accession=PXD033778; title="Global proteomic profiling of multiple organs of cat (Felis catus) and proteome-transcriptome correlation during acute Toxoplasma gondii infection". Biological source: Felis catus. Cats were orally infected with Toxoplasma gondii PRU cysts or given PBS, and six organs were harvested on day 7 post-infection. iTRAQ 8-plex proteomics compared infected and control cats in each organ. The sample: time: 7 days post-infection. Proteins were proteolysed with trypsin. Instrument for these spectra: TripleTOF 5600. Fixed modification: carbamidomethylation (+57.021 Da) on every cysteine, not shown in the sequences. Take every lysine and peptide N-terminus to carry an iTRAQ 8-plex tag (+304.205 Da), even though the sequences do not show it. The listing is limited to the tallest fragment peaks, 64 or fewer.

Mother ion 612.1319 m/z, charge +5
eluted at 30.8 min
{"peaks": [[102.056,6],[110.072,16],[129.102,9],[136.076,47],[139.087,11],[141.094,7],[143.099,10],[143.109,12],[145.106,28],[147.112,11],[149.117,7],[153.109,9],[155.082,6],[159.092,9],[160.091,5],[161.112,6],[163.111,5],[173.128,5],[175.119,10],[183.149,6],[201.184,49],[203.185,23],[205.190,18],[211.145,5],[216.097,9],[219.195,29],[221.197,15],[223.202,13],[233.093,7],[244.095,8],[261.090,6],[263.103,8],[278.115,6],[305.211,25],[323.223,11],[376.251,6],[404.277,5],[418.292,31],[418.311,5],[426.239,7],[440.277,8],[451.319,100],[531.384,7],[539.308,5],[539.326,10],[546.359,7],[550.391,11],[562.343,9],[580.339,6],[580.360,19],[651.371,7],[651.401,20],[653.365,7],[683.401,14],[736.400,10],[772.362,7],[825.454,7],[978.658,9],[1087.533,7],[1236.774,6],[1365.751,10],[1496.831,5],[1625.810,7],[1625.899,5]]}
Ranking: {"LQKEEEMEFLYNENTVK": "99%"}
Calculated monoisotopic mass: 3055.6304 Da | Bonds covered: 8 of 16 | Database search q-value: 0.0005 | Source protein: isoleucine--tRNA ligase (IARS1, A0ABI7X2A0) | Residues: 710-726 | Taxon: Felis catus
Annotated peaks:
* 102.056 = immonium E
* 136.076 = immonium Y
* 418.292 = b1
* 451.319 = y1
* 546.359 = b2
* 550.391 = y2
* 683.401 = b6++
* 978.658 = b3
* 1496.831 = b7
* 1625.899 = b8